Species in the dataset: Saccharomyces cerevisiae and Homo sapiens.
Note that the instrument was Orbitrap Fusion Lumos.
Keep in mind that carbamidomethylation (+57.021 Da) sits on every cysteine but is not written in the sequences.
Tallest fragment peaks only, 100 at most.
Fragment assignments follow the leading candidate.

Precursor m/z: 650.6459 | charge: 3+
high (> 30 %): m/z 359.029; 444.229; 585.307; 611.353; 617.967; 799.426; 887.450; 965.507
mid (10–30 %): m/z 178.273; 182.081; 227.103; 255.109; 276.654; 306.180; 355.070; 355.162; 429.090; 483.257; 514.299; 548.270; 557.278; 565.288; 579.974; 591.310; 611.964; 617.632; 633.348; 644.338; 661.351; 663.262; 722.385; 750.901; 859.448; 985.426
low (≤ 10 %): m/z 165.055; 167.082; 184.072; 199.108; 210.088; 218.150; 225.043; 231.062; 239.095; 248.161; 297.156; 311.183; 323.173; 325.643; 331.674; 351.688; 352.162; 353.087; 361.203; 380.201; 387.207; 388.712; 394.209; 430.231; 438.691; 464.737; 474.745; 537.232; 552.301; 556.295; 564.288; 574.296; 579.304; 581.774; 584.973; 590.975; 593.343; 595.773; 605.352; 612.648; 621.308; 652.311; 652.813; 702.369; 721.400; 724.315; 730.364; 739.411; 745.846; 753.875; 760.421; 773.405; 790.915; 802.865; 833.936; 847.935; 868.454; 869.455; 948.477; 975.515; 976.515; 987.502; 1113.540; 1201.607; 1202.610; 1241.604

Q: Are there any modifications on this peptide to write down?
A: Yes: phosphorylation on S4.

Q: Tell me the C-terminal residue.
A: K (lysine).

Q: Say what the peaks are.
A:
* 611.35 = y6
* 965.51 = y9
* 799.43 = y15²⁺
* 444.23 = b10-H3PO4²⁺
* 887.45 = b10-H3PO4
* 255.11 = b4-H3PO4
* 722.39 = y13²⁺
* 483.26 = y9²⁺
* 565.29 = b7-H3PO4
* 514.30 = y5
* 750.90 = y14²⁺
* 355.16 = internal QPE
* 227.10 = internal PE
* 633.35 = internal PGRPPQ
* 644.34 = y12²⁺
* 557.28 = b12-H3PO4²⁺
* 663.26 = b7
* 985.43 = b10
* 306.18 = y6²⁺
* 739.41 = y7
* 621.31 = b13-H3PO4²⁺
* 199.11 = internal PE-CO
* 218.15 = y2
* 311.18 = internal PGR
* 833.94 = y16-H3PO4²⁺
* 869.46 = y17-H3PO4²⁺
* 1241.60 = b13-H3PO4
* 394.21 = internal QPPA
* 790.92 = y15-NH3²⁺
* 352.16 = b5-H3PO4
* 323.17 = internal PPQ
* 380.20 = b9-H3PO4²⁺
* 753.88 = b16-H3PO4²⁺
* 331.67 = b8-H3PO4²⁺
* 1113.54 = b12-H3PO4
* 802.87 = b16²⁺
* 868.45 = y8
* 948.48 = y9-NH3
* 297.16 = internal PAQ
* 474.75 = y9-NH3²⁺
* 353.09 = b4

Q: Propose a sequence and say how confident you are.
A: {"GGAS[Phospho]PGRPPQPEQPPAQAK": "almost certain, 99%"}

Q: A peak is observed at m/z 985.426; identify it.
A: m/z 985.426 is identified as b10, representing the first 10 residues (GGASPGRPPQ), charge 1+.

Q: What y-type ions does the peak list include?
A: y2, y5, y6, y7, y8, y9, y12, y13, y14 and y15.